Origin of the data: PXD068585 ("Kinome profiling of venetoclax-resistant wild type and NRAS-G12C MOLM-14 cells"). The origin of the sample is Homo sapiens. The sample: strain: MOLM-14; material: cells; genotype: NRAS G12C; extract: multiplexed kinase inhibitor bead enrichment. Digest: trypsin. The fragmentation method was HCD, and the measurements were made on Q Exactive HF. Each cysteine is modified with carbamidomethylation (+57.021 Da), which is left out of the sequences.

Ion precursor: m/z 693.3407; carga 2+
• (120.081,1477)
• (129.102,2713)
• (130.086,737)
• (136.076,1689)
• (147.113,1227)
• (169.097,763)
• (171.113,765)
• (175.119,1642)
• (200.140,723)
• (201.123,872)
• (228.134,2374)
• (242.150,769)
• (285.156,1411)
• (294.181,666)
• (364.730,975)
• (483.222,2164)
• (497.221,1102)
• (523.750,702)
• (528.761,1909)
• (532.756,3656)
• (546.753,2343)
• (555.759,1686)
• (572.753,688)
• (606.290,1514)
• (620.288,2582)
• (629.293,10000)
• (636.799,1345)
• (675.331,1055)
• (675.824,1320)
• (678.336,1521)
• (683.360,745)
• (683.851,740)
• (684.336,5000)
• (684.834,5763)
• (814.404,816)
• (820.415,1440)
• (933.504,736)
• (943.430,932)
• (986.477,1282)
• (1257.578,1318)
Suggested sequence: not identified
Precursor neutral mass: 1384.667 Da